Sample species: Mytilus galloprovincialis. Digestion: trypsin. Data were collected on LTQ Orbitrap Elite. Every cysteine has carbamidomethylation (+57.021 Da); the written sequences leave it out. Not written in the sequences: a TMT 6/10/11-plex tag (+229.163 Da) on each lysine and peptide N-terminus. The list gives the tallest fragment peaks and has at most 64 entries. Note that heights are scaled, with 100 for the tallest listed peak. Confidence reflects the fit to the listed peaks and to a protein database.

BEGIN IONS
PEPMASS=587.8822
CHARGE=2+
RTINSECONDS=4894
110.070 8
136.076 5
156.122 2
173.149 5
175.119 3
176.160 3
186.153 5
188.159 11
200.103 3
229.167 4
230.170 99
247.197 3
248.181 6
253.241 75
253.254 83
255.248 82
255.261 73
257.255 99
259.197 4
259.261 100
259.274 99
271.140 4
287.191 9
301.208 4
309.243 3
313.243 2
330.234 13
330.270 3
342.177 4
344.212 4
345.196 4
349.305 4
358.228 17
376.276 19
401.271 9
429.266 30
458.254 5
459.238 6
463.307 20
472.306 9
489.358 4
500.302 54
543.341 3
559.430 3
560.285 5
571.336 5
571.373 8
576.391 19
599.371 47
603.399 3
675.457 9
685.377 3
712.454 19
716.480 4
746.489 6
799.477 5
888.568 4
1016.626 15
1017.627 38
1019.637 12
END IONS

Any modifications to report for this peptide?
No, none.

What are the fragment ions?
tag ion at 230.170, a(1) at 259.197, b(1) at 287.191, a(2) at 330.234, b(2) at 358.228, y(1) at 376.276, a(3) at 401.271, b(3) at 429.266, y(2) at 463.307, a(4) at 472.306, b(4) at 500.302, a(5) at 571.373, y(3) at 576.391, b(5) at 599.371, y(4) at 675.457, b(6) at 712.454, y(5) at 746.489, y(7) at 888.568

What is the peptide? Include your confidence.
GAAAVISK, firm

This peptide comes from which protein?
ADP/ATP translocase (MGAL_10B012675, A0A8B6GV47), residues 15 to 22.

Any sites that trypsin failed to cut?
No missed cleavages.

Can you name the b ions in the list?
b1, b2, b3, b4, b5 and b6.